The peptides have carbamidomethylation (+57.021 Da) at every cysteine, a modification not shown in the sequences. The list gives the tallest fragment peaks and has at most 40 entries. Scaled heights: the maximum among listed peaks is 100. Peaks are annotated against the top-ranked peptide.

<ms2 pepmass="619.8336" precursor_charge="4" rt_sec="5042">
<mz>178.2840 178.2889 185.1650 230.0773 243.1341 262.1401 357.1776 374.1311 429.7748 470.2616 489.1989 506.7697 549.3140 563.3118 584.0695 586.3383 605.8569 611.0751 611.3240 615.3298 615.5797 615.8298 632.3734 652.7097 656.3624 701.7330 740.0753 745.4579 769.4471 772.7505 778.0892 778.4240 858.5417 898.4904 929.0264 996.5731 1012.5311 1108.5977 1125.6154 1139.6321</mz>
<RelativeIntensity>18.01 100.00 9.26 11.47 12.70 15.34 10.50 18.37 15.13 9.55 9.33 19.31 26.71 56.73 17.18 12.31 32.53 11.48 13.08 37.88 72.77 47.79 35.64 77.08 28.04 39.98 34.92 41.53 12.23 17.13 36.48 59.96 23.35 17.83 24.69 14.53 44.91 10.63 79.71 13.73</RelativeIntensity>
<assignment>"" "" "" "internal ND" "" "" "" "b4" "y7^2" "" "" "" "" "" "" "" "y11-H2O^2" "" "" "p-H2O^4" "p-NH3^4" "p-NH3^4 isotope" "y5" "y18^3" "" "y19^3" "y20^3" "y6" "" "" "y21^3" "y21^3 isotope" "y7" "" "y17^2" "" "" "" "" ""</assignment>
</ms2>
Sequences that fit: {"GSNDFVTNVDKAAEAVIIDTIRK": "good"}
Modifications: none; Monoisotopic mass: 2475.2969 Da; Precursor error: +3.4 ppm; Share of listed intensity explained: 51%; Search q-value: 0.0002; Protein's organism: Escherichia coli

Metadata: Biological source: Escherichia coli. Conditions of this sample: fraction: peptide SEC fraction 8. The proteins were cleaved with trypsin. MS instrument: Orbitrap Fusion Lumos | fragmentation: HCD.